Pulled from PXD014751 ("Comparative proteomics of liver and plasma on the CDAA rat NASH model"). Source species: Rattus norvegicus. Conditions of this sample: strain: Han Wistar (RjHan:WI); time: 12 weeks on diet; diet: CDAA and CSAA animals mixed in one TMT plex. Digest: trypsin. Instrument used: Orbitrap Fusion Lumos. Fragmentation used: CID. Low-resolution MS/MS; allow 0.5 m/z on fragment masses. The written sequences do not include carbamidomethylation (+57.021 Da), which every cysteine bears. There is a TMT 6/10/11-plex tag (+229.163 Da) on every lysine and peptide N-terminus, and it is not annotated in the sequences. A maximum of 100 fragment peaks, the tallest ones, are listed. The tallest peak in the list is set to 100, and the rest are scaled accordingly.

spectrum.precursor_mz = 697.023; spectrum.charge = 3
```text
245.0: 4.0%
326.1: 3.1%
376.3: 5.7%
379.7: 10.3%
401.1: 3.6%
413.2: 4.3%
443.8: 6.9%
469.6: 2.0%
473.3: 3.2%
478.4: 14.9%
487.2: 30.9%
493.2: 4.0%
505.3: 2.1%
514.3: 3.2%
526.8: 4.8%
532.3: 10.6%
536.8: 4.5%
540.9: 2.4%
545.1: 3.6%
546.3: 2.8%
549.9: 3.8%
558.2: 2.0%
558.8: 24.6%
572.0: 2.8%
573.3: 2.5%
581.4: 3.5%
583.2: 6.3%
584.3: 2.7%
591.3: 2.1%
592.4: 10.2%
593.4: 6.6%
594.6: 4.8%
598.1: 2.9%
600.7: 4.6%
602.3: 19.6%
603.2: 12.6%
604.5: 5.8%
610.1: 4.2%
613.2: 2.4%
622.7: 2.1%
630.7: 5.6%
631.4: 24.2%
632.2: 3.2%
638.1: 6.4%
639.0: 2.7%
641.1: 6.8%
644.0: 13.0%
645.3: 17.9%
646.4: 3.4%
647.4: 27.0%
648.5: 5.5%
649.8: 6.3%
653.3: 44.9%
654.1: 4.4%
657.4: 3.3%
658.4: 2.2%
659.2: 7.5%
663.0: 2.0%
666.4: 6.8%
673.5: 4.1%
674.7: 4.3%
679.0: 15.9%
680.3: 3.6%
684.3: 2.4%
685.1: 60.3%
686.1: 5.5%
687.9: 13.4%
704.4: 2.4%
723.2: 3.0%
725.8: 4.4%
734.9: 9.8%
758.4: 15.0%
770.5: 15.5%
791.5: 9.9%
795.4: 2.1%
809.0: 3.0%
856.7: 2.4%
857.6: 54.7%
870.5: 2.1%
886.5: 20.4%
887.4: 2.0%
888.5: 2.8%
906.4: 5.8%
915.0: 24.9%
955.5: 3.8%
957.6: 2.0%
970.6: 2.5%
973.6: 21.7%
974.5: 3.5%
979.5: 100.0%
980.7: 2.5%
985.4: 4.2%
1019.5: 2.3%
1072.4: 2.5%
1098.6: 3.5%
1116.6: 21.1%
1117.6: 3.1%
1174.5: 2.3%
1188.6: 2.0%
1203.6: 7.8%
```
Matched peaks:
ion	m/z
b16^2+	979.5
b14^2+	857.6
b7^2+	487.2
b15^2+	915.0
y10^2+	558.8
b7	973.6
y10	1116.6
b6	886.5
y11^2+	602.3
b4	645.3
b13-H2O^2+	770.5
b5	758.4
y4	532.3
b5^2+	379.7
b9^2+	592.4
y7	791.5
b12-H2O^2+	734.9
y11	1203.6
y12^2+	666.4
y8	906.4
y3	376.3
b7-H2O	955.5
b7 M+1	974.5
b4 M+1	646.4
y4-H2O	514.3
y10 M+1	1117.6
y6	704.4
y9	1019.5
b6 M+1	887.4
Candidate sequences:
1. NSDVLQSPLDSTARDEL [0.99]
Modifications: only the fixed ones
Formula: C84[13C]4H146N23[15N]O34
Theoretical neutral mass: 2088.0538 Da
Explained intensity: 51%
Bonds covered: 12 of 16
Source protein: procollagen galactosyltransferase (Colgalt1, A6K9X0)
Residues: 601-617
Protein's organism: Rattus norvegicus
Order not fixed by the main ion series: N1-V4, T12-A13